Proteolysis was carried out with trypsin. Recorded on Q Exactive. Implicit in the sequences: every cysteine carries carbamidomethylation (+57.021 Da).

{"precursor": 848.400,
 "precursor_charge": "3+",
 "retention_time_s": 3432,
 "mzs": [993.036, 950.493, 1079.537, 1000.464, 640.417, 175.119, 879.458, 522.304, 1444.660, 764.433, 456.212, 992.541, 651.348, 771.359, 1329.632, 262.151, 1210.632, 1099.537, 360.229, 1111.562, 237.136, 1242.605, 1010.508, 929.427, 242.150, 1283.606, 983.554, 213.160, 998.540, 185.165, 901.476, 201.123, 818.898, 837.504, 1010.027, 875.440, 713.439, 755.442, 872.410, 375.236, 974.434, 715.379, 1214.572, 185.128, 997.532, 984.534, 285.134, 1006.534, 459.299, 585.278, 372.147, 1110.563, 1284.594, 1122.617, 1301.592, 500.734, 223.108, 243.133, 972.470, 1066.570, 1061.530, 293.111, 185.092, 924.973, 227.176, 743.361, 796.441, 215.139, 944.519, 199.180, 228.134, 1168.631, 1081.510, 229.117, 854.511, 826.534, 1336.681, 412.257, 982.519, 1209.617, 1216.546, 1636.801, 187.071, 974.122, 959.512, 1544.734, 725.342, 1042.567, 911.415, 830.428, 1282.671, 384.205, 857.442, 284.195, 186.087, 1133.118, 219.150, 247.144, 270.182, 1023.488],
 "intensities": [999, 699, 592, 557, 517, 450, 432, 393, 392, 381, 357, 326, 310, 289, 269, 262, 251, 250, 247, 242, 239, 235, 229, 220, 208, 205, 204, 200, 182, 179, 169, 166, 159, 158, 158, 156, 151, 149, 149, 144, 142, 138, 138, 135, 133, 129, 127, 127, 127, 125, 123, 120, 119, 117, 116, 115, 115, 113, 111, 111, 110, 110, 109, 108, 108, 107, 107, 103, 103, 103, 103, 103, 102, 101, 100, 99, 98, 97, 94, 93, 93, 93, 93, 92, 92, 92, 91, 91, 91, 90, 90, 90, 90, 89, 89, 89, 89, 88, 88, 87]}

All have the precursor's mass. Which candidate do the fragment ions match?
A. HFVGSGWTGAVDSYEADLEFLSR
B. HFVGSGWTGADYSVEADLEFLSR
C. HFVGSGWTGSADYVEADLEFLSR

A; HFVGSGWTGAVDSYEADLEFLSR. Matched b and y ions per candidate: 23 for A, 17 for B and 15 for C.

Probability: 0.99
Peak labels:
950.493 → y(8)
1079.537 → y(9)
1000.464 → b(10)
175.119 → y(1)
879.458 → y(7)
522.304 → y(4)
1444.660 → y(12)
764.433 → y(6)
456.212 → b(9)-H2O²⁺
651.348 → y(5)
771.359 → b(7)
1329.632 → y(11)
262.151 → y(2)
1099.537 → b(11)
1242.605 → y(10)
929.427 → b(9)
201.123 → int(LS)
872.410 → b(8)
375.236 → y(3)
1214.572 → b(12)
285.134 → b(2)
585.278 → b(6)
1301.592 → b(13)
500.734 → b(10)²⁺
243.133 → int(LE)
972.470 → a(10)
1061.530 → y(9)-H2O
293.111 → int(YE)
743.361 → a(7)
215.139 → int(LE-CO)
228.134 → int(GAV)
229.117 → int(DL)
187.071 → int(AD)
911.415 → b(9)-H2O
384.205 → b(3)
219.150 → int(FV-CO)
247.144 → int(FV)